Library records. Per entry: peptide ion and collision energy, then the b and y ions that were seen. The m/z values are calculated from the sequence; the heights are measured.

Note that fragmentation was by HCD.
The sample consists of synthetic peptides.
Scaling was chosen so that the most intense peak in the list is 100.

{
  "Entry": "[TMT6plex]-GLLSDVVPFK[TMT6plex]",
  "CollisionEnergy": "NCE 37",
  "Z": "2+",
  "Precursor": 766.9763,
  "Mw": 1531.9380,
  "peaks": [[287.192,10,"b1+"],[376.276,25,"y1+"],[400.276,26,"b2+"],[513.360,19,"b3+"],[600.392,7,"b4+"],[620.397,100,"y3+"],[715.419,58,"b5+"],[719.465,17,"y4+"],[814.487,38,"b6+"],[818.534,10,"y5+"],[913.556,44,"b7+"],[933.561,3,"y6+"],[1020.593,8,"y7+"],[1133.677,4,"y8+"]]
}

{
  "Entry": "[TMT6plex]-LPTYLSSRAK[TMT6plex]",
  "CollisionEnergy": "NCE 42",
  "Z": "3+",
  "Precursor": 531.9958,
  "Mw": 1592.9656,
  "peaks": [[302.211,2,"y3++"],[343.254,55,"b1+"],[345.727,3,"y4++"],[376.276,19,"y1+"],[389.243,3,"y5++"],[440.307,2,"b2+"],[445.785,3,"y6++"],[447.313,28,"y2+"],[527.316,3,"y7++"],[541.355,26,"b3+"],[574.337,3,"b8++"],[577.840,6,"y8++"],[626.367,100,"y9++"],[690.446,1,"y4+"],[704.418,23,"b4+"],[777.478,4,"y5+"],[817.502,4,"b5+"],[890.562,3,"y6+"],[904.534,1,"b6+"],[1053.625,3,"y7+"],[1154.673,2,"y8+"],[1251.726,5,"y9+"]]
}

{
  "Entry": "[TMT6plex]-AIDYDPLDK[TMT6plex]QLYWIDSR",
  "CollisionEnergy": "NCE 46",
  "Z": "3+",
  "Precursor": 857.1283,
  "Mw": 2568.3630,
  "peaks": [[175.119,26,"y1+"],[262.151,100,"y2+"],[301.207,48,"b1+"],[377.178,4,"y3+"],[414.291,16,"b2+"],[490.262,2,"y4+"],[529.318,52,"b3+"],[676.341,4,"y5+"],[692.382,7,"b4+"],[719.406,2,"y9++"],[745.419,2,"b9++"],[807.409,34,"b5+"],[809.448,3,"b10++"],[839.405,3,"y6+"],[881.988,1,"y12++"],[904.461,1,"b6+"],[952.489,4,"y7+"],[1017.545,1,"b7+"],[1080.547,1,"y8+"],[1132.572,3,"b8+"]]
}

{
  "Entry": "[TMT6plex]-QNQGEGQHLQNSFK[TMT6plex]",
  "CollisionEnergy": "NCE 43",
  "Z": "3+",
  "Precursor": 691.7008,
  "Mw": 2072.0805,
  "peaks": [[120.081,4,"F immonium"],[358.229,48,"b1+"],[376.276,83,"y1+"],[472.272,44,"b2+"],[523.344,42,"y2+"],[551.814,3,"y7++"],[554.770,24,"b8++"],[600.330,40,"b3+"],[610.376,45,"y3+"],[657.352,41,"b4+"],[675.342,3,"b10++"],[724.419,46,"y4+"],[786.394,51,"b5+"],[843.416,55,"b6+"],[852.478,34,"y5+"],[965.562,16,"y6+"],[971.474,100,"b7+"],[1102.621,3,"y7+"],[1108.533,5,"b8+"]]
}

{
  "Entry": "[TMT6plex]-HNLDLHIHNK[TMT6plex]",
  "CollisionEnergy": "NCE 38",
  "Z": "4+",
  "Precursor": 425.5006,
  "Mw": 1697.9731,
  "peaks": [[184.118,25,"b1++"],[241.140,60,"b2++"],[314.192,36,"y3++"],[355.195,22,"b4++"],[367.229,100,"b1+"],[370.734,12,"y4++"],[376.276,95,"y1+"],[439.264,22,"y5++"],[480.267,22,"b6++"],[481.272,49,"b2+"],[490.319,98,"y2+"],[495.806,9,"y6++"],[553.319,12,"y7++"],[627.378,72,"y3+"],[709.383,42,"b4+"],[740.462,24,"y4+"],[822.467,30,"b5+"]]
}

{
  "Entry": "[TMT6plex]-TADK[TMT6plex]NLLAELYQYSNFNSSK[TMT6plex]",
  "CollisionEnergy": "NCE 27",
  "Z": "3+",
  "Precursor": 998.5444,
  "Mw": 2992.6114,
  "peaks": [[331.218,3,"b1+"],[376.276,11,"y1+"],[402.255,1,"b2+"],[437.774,1,"b4++"],[463.308,13,"y2+"],[494.795,4,"b5++"],[506.767,1,"y7++"],[517.282,17,"b3+"],[550.340,20,"y3+"],[551.337,15,"b6++"],[588.298,5,"y8++"],[607.879,30,"b7++"],[643.398,23,"b8++"],[652.328,6,"y9++"],[664.383,33,"y4+"],[707.919,68,"b9++"],[733.859,6,"y10++"],[764.461,94,"b10++"],[790.401,2,"y11++"],[811.451,23,"y5+"],[845.993,67,"b11++"],[910.022,100,"b12++"],[925.494,27,"y6+"],[991.554,59,"b13++"],[1012.526,51,"y7+"],[1035.070,23,"b14++"],[1092.091,15,"b15++"],[1101.667,1,"b6+"],[1165.625,14,"b16++"],[1175.589,29,"y8+"],[1214.751,3,"b7+"],[1222.647,6,"b17++"],[1239.176,5,"y17++"],[1266.163,4,"b18++"],[1285.788,3,"b8+"],[1303.648,15,"y9+"],[1309.679,2,"b19++"],[1414.831,2,"b9+"],[1466.711,8,"y10+"],[1527.915,2,"b10+"],[1579.795,3,"y11+"],[1690.978,2,"b11+"]]
}

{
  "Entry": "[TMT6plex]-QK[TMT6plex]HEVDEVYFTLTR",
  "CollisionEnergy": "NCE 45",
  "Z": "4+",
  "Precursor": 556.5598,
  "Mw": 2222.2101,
  "peaks": [[120.081,43,"F immonium"],[175.119,35,"y1+"],[276.167,9,"y2+"],[284.853,9,"b3+++"],[327.868,16,"b4+++"],[358.247,27,"b2++"],[360.890,2,"b5+++"],[389.251,13,"y3+"],[399.233,15,"b6+++"],[426.776,48,"b3++"],[442.247,2,"b7+++"],[490.298,34,"y4+"],[491.298,60,"b4++"],[540.832,11,"b5++"],[598.345,100,"b6++"],[637.367,35,"y5+"],[662.867,30,"b7++"],[712.401,2,"b8++"],[715.487,3,"b2+"],[800.430,21,"y6+"],[852.546,1,"b3+"],[899.499,2,"y7+"],[1143.568,1,"y9+"],[1195.684,1,"b6+"]]
}

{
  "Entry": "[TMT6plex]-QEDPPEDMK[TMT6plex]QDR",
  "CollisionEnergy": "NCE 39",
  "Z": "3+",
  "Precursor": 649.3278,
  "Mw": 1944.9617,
  "peaks": [[175.119,20,"y1+"],[290.146,1,"y2+"],[358.229,7,"b1+"],[418.204,1,"y3+"],[453.755,26,"y5++"],[487.271,8,"b2+"],[511.269,7,"y6++"],[575.790,2,"y7++"],[602.298,90,"b3+"],[624.316,16,"y8++"],[672.843,100,"y9++"],[699.351,3,"b4+"],[764.890,1,"b9++"],[886.432,3,"b11++"],[906.503,1,"y5+"],[1040.473,2,"b7+"],[1247.625,2,"y8+"]]
}

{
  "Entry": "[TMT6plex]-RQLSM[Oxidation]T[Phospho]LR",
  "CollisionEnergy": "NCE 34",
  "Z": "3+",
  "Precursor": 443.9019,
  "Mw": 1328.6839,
  "peaks": [[175.119,86,"y1+"],[193.639,14,"b1++"],[257.669,18,"b2++"],[288.203,100,"y2+"],[314.211,7,"b3++"],[357.727,20,"b4++"],[386.271,14,"b1+"],[431.244,11,"b5++"],[703.284,3,"y5+"]]
}

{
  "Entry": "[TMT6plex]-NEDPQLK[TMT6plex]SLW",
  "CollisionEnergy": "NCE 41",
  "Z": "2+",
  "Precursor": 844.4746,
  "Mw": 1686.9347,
  "peaks": [[205.097,1,"y1+"],[344.213,17,"b1+"],[473.256,19,"b2+"],[588.283,100,"b3+"],[642.372,9,"b7++"],[685.335,4,"b4+"],[685.888,6,"b8++"],[742.430,1,"b9++"],[762.471,11,"y4+"],[813.394,16,"b5+"],[875.555,7,"y5+"],[926.478,8,"b6+"],[1003.614,1,"y6+"],[1100.667,19,"y7+"],[1215.693,2,"y8+"]]
}

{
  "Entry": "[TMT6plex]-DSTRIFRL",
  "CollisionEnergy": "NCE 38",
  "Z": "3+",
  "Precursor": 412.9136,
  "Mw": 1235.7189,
  "peaks": [[132.102,6,"y1+"],[288.203,6,"y2+"],[345.197,100,"b1+"],[401.735,9,"b5++"],[432.229,32,"b2+"],[435.271,71,"y3+"],[446.772,29,"y7++"],[475.269,18,"b6++"],[533.277,18,"b3+"],[548.355,32,"y4+"]]
}